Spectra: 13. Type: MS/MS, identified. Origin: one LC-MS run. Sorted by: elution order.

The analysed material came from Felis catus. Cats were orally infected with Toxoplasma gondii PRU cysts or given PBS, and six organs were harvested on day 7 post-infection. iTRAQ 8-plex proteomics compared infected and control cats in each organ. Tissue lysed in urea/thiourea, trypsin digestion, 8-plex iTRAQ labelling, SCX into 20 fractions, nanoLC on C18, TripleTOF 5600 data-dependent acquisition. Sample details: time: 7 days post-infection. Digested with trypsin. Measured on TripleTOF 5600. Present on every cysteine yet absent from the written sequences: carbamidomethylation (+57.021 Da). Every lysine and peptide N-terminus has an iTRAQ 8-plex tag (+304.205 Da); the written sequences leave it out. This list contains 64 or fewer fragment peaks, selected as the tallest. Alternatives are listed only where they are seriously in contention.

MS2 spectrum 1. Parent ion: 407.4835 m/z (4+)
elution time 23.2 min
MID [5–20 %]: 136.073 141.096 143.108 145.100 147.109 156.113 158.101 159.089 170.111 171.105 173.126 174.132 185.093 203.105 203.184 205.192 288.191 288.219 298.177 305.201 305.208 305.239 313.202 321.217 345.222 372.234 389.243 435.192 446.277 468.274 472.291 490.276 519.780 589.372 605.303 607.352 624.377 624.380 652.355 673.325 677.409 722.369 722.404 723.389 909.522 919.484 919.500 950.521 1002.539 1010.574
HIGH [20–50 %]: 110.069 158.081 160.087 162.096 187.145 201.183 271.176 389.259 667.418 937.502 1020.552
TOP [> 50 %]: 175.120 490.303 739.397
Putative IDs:
  YRDPTTVTTLR | 99%
Fragment matches: Y immonium (136.073); y1 (175.120); y2-NH3 (271.176); y3 (389.243); b1 (468.274); y4-H2O (472.291); y4 (490.303); b6++ (519.780); y5 (589.372); b2-NH3 (607.352); b2 (624.377); b3-NH3 (722.369); b3 (739.397); b5-H2O (919.500); b5 (937.502); b6-H2O (1020.552)

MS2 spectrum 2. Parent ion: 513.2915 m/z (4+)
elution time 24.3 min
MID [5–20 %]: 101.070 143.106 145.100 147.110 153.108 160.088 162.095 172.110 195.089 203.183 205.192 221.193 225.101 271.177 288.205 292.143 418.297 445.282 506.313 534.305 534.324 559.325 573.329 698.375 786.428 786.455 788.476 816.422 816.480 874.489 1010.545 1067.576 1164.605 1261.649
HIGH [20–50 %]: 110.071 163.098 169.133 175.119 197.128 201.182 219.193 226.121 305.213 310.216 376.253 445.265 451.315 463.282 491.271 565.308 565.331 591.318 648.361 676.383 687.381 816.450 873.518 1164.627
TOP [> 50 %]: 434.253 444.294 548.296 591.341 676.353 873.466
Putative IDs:
  ASAGPQPVLVQSCK | 99%
Fragment matches: Q immonium (101.070); whole tag (305.213); b1 (376.253); b2-H2O (445.265); y1 (451.315); b2 (463.282); b3 (534.324); b4-H2O (573.329); b4 (591.341); y3 (698.375); b6 (816.450)

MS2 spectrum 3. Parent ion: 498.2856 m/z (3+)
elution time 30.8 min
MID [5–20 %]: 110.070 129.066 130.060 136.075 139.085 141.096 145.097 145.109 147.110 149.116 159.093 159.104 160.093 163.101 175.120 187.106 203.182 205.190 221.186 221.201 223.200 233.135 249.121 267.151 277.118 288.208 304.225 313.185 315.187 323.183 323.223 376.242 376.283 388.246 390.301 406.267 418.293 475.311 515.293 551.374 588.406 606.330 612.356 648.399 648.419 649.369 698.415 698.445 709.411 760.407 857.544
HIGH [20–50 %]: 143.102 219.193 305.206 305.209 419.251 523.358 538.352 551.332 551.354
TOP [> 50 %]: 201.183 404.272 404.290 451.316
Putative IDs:
  VFFEQSK | 90%
Fragment matches: a1 (376.283); y1 (451.316); a2 (523.358); y2 (538.352); b2 (551.354); y3-H2O (648.399); b3 (698.415)

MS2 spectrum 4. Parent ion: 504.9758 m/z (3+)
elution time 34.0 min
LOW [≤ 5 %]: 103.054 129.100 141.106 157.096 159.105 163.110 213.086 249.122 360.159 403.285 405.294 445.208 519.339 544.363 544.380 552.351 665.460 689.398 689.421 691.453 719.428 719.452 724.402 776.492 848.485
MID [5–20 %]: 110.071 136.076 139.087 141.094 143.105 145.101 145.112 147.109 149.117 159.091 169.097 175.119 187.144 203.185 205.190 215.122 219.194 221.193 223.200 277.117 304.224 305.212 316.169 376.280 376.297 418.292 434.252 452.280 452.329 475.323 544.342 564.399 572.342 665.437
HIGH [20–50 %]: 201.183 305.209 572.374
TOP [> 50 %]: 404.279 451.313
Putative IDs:
  VPAFETLK | 99%
Fragment matches: whole tag (305.212); a1 (376.280); b1 (404.279); int. PAFE (445.208); y1 (451.313); a3 (544.380); y2 (564.399); b3 (572.374); y3 (665.460); b4 (719.428); y4-H2O (776.492); b5 (848.485)

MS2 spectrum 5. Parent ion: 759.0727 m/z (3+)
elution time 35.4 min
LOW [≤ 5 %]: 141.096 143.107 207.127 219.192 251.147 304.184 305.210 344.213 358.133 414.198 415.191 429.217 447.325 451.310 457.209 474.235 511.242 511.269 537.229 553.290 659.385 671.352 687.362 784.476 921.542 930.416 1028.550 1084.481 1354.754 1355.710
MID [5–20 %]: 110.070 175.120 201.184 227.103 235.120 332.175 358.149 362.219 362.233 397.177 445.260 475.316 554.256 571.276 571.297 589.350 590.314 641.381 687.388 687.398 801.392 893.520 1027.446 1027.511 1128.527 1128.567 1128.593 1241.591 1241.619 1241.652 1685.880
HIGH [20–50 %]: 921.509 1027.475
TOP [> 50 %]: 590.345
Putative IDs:
  GIDPPHILTPEMVPPSDR | 99%
Fragment matches: H immonium (110.070); y1 (175.120); int. PE (227.103); int. PH (235.120); whole tag (305.210); b1 (362.233); a2 (447.325); y4-NH3 (457.209); y4 (474.235); b2 (475.316); y5-NH3 (554.256); y5 (571.276); b3 (590.345); int. PPHILT (659.385); b4 (687.398); y7 (801.392); a6 (893.520); b6 (921.509); y9 (1027.475); y10 (1128.527); y11 (1241.619); y15 (1685.880)

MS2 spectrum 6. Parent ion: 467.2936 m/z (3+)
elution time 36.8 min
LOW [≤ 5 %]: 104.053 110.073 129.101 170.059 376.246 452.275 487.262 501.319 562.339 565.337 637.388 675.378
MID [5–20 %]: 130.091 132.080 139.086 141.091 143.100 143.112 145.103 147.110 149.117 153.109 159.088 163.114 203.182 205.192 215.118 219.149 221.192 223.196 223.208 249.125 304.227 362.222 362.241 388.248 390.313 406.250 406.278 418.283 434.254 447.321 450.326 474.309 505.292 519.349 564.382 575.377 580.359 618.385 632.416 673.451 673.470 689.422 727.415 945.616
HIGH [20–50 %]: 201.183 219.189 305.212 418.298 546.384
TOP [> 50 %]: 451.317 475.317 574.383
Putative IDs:
  LGVVFEK | 99%
Fragment matches: whole tag (305.212); b1 (418.298); a2 (447.321); y1 (451.317); b2 (475.317); a3 (546.384); b3 (574.383); y2 (580.359); b4 (673.451)

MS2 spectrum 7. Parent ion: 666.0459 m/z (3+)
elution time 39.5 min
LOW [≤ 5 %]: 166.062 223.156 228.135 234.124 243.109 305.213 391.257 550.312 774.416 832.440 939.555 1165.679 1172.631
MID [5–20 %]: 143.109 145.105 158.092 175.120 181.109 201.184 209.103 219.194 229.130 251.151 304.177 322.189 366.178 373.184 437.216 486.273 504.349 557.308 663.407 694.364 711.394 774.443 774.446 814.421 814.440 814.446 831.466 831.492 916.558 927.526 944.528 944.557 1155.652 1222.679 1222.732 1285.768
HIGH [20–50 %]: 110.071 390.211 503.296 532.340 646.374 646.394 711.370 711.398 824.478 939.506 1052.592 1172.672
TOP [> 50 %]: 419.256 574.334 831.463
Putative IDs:
  NLNQGLLDLHALGSAR | 99%
Fragment matches: H immonium (110.071); y1-NH3 (158.092); y1 (175.120); int. HA-CO (181.109); int. HA (209.103); int. LH-CO (223.156); int. LN (228.135); y2-NH3 (229.130); int. NQ (243.109); int. LH (251.151); whole tag (305.213); int. LHA (322.189); int. DLH (366.178); y4-NH3 (373.184); y4 (390.211); a1 (391.257); b1 (419.256); int. DLHA (437.216); y5-NH3 (486.273); y5 (503.296); a2 (504.349); b2 (532.340); y6-NH3 (557.308); y6 (574.334); b3 (646.374); y7-NH3 (694.364); y7 (711.394); b4 (774.443); b5-NH3 (814.440); y8 (824.478); b5 (831.463); a6 (916.558); b6-NH3 (927.526); y9 (939.506); b6 (944.557); y10 (1052.592); b8-NH3 (1155.652); y11 (1165.679); b8 (1172.672); y12 (1222.679)

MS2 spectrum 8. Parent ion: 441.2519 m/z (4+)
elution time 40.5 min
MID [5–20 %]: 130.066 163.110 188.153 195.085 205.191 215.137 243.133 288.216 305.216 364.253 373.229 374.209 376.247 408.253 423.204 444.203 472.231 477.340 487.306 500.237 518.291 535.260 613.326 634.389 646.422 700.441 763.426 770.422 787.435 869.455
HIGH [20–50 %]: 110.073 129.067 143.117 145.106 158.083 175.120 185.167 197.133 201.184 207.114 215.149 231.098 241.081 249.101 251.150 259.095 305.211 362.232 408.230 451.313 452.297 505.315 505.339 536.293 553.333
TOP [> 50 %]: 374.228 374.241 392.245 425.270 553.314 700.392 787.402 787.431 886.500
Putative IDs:
  SIEEIVSFQHLR | 99%
Fragment matches: H immonium (110.073); y1 (175.120); whole tag (305.216); a1 (364.253); b1 (392.245); y3-NH3 (408.230); y3 (425.270); a2 (477.340); b2 (505.339); y4-NH3 (536.293); y4 (553.314); b3 (634.389); y5 (700.392); b4 (763.426); y6 (787.431); y7-NH3 (869.455); y7 (886.500)

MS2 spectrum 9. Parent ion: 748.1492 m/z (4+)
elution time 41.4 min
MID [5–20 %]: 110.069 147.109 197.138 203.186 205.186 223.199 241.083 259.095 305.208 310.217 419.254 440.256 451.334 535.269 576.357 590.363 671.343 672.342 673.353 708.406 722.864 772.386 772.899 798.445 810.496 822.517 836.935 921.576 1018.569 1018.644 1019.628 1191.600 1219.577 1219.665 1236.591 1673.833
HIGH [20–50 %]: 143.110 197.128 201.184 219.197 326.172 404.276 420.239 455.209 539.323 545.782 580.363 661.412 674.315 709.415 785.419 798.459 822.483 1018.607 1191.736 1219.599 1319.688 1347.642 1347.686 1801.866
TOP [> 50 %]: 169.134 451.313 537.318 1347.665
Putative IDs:
  VWAHYEEQPVEEVAPVLEEK | 99%
Fragment matches: H immonium (110.069); int. PVE (326.172); b1 (404.276); y1 (451.313); int. PVEE (455.209); b6++ (545.782); y2 (580.363); b2 (590.363); y3 (709.415); b9++ (722.864); b10++ (772.386); b4 (798.459); y4 (822.483); y6 (1018.607); y18-H2O++ (1191.600); b7 (1219.599); b8 (1347.665); b12 (1801.866)

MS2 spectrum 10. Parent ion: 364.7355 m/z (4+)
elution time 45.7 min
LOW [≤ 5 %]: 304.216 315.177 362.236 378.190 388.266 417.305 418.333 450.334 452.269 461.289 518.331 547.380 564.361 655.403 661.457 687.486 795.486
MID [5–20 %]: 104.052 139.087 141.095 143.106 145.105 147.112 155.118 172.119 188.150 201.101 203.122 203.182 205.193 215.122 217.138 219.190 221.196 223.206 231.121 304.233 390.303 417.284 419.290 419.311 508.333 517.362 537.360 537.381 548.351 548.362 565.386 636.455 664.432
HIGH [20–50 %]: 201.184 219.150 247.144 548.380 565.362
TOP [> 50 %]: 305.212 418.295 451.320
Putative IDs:
  IFVMIPK | 99%
Fragment matches: M immonium (104.052); whole tag (305.212); a1 (390.303); b1 (418.295); y1 (451.320); a2 (537.360); y2 (548.362); b2 (565.362); y3 (661.457); b3 (664.432); b4 (795.486)

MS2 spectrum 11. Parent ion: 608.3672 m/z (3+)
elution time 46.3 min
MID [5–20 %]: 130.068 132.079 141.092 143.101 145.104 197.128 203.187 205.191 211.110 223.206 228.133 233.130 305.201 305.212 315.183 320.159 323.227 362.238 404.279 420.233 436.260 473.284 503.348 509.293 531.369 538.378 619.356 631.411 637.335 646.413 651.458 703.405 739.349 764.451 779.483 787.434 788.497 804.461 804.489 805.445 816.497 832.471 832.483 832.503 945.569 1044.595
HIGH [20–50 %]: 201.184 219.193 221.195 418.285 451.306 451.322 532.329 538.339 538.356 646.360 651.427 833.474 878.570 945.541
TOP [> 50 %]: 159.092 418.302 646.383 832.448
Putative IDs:
  INNWIVQLSK | 99%
Fragment matches: W immonium (159.092); whole tag (305.212); b1 (418.302); y1 (451.322); b2 (532.329); y2 (538.356); b3 (646.383); y3 (651.427); y9++ (703.405); y4 (779.483); a4 (804.461); b4 (832.471); y5 (878.570); b5 (945.541); b6 (1044.595)

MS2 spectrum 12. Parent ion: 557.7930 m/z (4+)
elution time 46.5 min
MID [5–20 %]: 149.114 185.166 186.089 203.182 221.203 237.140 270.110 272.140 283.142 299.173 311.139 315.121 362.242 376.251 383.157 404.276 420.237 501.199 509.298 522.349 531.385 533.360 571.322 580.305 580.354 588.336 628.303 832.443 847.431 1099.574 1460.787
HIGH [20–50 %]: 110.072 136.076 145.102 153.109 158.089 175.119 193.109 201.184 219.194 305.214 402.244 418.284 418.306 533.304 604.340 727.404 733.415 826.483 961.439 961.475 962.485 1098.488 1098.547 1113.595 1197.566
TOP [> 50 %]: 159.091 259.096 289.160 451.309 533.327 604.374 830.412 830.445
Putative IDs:
  LDAENAIVHMGGQWLGGR | 99%
Fragment matches: H immonium (110.072); y1-NH3 (158.089); W immonium (159.091); y1 (175.119); y3-NH3 (272.140); y3 (289.160); int. NAI (299.173); whole tag (305.214); y4 (402.244); b2 (533.327); y5 (588.336); b4 (733.415); y8 (830.412); b5 (847.431); y9 (961.475); y10 (1098.547); b8-NH3 (1113.595)

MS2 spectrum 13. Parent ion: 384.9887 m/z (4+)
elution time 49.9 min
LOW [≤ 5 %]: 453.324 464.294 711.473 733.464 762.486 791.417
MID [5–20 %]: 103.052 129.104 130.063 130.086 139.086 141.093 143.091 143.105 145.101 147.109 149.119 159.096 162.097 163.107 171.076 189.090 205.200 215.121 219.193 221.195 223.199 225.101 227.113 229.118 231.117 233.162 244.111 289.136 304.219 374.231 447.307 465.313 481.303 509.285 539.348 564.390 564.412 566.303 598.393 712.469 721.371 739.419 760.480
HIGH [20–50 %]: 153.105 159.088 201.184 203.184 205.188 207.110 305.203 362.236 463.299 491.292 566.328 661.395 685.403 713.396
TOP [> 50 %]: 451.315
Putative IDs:
  GFGFILFK | 99%
Fragment matches: b1 (362.236); y1 (451.315); a2 (481.303); b2-H2O (491.292); b3 (566.328); y2 (598.393); a4 (685.403); y3 (711.473); b4 (713.396)